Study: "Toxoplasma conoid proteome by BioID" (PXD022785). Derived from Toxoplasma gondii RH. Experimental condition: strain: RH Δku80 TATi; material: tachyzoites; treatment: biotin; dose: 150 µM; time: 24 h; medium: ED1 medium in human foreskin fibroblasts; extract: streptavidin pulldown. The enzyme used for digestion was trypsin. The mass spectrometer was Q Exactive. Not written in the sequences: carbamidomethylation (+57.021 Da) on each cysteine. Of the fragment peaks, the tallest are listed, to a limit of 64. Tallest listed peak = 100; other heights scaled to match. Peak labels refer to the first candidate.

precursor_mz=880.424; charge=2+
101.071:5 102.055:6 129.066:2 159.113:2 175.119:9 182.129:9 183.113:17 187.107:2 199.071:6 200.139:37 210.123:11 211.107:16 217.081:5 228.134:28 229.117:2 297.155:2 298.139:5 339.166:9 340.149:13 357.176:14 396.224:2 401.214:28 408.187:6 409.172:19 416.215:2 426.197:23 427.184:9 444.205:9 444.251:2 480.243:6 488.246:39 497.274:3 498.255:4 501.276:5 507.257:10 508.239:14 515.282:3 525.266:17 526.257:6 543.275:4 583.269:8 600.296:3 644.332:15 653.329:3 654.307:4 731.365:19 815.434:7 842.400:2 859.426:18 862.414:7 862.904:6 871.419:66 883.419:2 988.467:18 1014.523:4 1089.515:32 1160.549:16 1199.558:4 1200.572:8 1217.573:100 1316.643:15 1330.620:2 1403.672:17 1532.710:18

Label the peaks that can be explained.
175.119 is y1 +R | 401.214 is y3 +PE | 488.246 is y4 +S | 644.332 is y6 +GV | 731.365 is y7 +S | 859.426 is y8 +Q | 988.467 is y9 +E | 1089.515 is y10 +T | 1160.549 is y11 +A | 1217.573 is y12 +G | 1316.643 is y13 +V | 1403.672 is y14 +S | 1532.710 is y15 +E | 228.134 is b2 +QV | 357.176 is b3 +E | 444.205 is b4 +S | 543.275 is b5 +V | 600.296 is b6 +G | 842.400 is y8-NH3 | 1199.558 is y12-H2O | 210.123 is b2-H2O | 211.107 is b2-NH3 | 339.166 is b3-H2O | 340.149 is b3-NH3 | 426.197 is b4-H2O | 427.184 is b4-NH3 | 525.266 is b5-H2O | 583.269 is b6-NH3 | 653.329 is b7-H2O | 654.307 is b7-NH3 | 883.419 is b9-H2O | 101.071 is a1 | 200.139 is a2 | 416.215 is a4 | 515.282 is a5 | 871.419 is precursor-H2O(2+) | 129.066 is int(GA) | 159.113 is int(SV-CO) | 187.107 is int(SV) | 199.071 is int(ES-H2O) | 217.081 is int(ES) | 229.117 is int(VE) | 102.055 is imm(E)

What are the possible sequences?
QVESVGATEQSGVSPER (high)

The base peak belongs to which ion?
You are looking at y12 at m/z 1217.573, which corresponds to the last 12 residues (GATEQSGVSPER), charge 1+.

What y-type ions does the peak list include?
y1, y3, y4, y6, y7, y8, y9, y10, y11, y12, y13, y14 and y15.

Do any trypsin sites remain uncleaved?
It has none.

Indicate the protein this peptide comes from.
Uncharacterized protein (TGRH88_064090, A0A7J6JWB3), residues 716 to 732.